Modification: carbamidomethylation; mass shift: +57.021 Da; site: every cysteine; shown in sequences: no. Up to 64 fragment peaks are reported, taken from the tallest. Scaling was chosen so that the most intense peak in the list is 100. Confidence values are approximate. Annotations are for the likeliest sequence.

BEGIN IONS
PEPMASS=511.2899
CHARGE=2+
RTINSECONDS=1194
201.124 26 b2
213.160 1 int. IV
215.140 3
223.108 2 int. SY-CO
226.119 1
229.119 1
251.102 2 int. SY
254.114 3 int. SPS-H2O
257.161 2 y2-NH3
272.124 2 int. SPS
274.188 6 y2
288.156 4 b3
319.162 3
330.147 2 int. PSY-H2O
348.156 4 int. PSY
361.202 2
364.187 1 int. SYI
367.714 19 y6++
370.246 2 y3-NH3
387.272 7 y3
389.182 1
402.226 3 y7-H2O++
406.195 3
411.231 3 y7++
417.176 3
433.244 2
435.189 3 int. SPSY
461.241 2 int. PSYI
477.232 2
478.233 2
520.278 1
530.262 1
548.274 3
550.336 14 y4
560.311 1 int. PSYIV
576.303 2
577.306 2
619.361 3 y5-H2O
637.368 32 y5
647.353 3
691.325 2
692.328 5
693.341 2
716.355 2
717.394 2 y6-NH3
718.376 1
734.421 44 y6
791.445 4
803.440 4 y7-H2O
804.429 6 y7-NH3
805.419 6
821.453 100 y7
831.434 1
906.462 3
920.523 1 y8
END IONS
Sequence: TVSPSYIVR
Confidence: 99%
PTMs: none; Error: +4.7 ppm; Matched intensity: 83%; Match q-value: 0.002; Species: Galleria mellonella; Peptide ends: one end was not made by the enzyme; Residues the ladder does not order: V8-R9

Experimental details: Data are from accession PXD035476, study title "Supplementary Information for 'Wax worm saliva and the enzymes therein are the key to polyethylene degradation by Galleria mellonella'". Derived from Galleria mellonella. Experimental condition: material: saliva; time: larva; medium: beeswax. Enzymatic digestion was performed using trypsin. Mass spectrometer: Q Exactive HF.